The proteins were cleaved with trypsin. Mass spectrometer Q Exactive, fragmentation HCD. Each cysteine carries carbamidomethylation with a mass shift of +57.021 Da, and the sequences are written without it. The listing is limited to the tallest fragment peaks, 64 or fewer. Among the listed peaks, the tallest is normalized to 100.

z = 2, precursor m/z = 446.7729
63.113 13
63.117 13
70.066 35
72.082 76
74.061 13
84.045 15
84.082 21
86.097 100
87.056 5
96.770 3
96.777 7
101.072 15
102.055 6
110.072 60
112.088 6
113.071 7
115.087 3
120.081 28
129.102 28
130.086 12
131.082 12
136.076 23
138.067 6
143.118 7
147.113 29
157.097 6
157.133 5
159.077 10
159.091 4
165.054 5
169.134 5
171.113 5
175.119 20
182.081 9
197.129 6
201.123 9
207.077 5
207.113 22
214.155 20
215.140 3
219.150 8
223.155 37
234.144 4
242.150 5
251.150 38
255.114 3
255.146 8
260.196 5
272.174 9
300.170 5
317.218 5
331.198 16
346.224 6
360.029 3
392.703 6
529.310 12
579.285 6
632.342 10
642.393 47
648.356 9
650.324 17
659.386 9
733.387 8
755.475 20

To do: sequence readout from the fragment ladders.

A precursor at m/z 446.7729 with charge 2+ means a neutral mass of 891.531 Da.

From a start of water plus a proton (19.018), the y ions read from the C-terminal end:
y1 175.119: +156.101 = R
y2 272.174: +97.055 = P
y? 529.310: +257.136 = a gap that may be A + W, or E + K, or R + T (this step gives no order)
y? 642.393: +113.083 = L/I
y? 755.475: +113.082 = L/I
From the final y ion to the whole peptide (MH+): 137.06 = H

These singly charged ions give only part of the sequence: HLL<gap 257.136>PR. Leu and Ile weigh the same, so both are written L.

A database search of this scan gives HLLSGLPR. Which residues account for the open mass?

- SGL: calculated 257.138, observed 257.136
Whole peptide: calculated 891.529 Da, measured 891.531.

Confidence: confident, 98%
Annotated peaks:
86.10	imm(L/I)
110.07	imm(H)
642.39	y6
251.15	b2
223.16	a2
70.07	imm(P)
175.12	y1
755.48	y7
529.31	y5
272.17	y2
201.12	int(LS)
255.15	y2-NH3
143.12	int(GL-CO)
346.22	b3-H2O
112.09	imm(R-NH3)
171.11	int(GL)